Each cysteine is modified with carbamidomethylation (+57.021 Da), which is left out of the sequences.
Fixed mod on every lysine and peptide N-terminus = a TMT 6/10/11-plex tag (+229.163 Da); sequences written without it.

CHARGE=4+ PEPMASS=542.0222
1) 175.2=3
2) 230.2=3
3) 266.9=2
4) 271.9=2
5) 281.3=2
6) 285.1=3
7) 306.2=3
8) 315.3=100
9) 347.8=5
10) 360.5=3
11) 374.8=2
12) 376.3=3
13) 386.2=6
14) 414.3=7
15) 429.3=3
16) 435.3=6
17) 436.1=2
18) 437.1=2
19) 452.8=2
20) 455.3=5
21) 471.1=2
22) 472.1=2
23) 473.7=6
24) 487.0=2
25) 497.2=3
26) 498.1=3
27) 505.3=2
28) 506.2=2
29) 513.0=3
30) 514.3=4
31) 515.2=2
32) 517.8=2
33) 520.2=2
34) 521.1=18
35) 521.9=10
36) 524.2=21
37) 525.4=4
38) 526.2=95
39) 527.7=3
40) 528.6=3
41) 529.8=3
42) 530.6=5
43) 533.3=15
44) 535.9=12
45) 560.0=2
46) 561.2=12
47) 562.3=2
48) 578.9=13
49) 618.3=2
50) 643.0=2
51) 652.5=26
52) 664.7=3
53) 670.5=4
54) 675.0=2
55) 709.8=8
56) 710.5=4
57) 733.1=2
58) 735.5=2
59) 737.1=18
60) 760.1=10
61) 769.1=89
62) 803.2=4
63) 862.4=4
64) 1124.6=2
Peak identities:
m/z 175.2: y1
m/z 452.8: y5++
m/z 521.1: y6++
m/z 578.9: y7++
m/z 652.5: y8++
m/z 709.8: y9++
m/z 535.9: y10+++
m/z 414.3: b2
m/z 561.2: b3
m/z 862.4: b5
m/z 505.3: b6++
m/z 1124.6: b7
m/z 769.1: b10++
m/z 514.3: y2-H2O
m/z 533.3: a3
m/z 315.3: a1 or y3++
m/z 562.3: b3 13C
Best candidate: LAM(ox)WDFDHCDPKR - confident
Modifications: oxidation on M3 | Elemental formula: C90[13C]8H147N23[15N]2O26S2 | Explained intensity: 54% | Bond coverage: 9 of 12 | Protein match: 18S rRNA aminocarboxypropyltransferase (TSR3, Q12094) | Taxon: Saccharomyces cerevisiae | Order not shown by the fragments: L1-A2, C9-D10, P11-K12

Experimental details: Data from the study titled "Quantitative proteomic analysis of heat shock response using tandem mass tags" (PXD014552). Source organism: Saccharomyces cerevisiae. Yeast proteome changes during the heat shock response were quantified with TMT 2-plex labelling to assess the precision of peptide-level quantitation using multinotch MS3. Each labelled mix combines two conditions, was fractionated by basic-pH reversed-phase chromatography, and was analysed as a series of fractions; three such experiments were run. Sample conditions: run type: fraction series; method: TMT 2-plex, multinotch SPS-MS3, Orbitrap Fusion; fraction: super-fraction 12. Fragment masses are of low resolution, good to about 0.5 m/z.